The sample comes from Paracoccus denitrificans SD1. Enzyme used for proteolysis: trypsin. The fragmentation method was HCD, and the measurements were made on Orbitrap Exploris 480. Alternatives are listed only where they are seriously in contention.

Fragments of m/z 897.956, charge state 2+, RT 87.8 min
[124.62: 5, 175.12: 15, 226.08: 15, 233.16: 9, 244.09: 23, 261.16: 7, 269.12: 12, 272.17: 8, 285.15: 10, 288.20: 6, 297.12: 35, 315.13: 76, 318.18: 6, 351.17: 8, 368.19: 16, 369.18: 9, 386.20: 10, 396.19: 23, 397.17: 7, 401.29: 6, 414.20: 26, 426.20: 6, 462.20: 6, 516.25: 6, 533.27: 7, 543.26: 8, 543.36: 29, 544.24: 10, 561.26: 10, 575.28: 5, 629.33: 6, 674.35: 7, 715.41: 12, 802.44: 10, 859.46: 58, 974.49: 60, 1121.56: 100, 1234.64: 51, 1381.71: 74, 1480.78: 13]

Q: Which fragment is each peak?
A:
y1 +R	175.12
y2 +I	288.20
y3 +L	401.29
y5 +AA	543.36
y7 +GD	715.41
y8 +S	802.44
y9 +G	859.46
y10 +N(deam)	974.49
y11 +F	1121.56
y12 +L	1234.64
y13 +F	1381.71
y14 +V	1480.78
b2 +EN	244.09
b3 +A	315.13
b4 +V	414.20
b5 +F	561.26
b6 +L	674.35
b2-H2O	226.08
b3-H2O	297.12
b4-H2O	396.19
b4-NH3	397.17
b5-H2O	543.26
b5-NH3	544.24
a4	386.20
a5	533.27
internal-FL-CO	233.16
internal-FL	261.16
internal-NAV	285.15
internal-AVF	318.18

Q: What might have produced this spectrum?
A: ENAVFLFN(deam)GSGDAALIR - 99%

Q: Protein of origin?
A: Beta sliding clamp (Pden_2834, A1B5X4), residues 340 to 356.

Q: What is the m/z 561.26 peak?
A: That's b5 at m/z 561.26, in other words the first 5 residues (ENAVF), charge 1+.

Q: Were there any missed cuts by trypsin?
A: None were missed.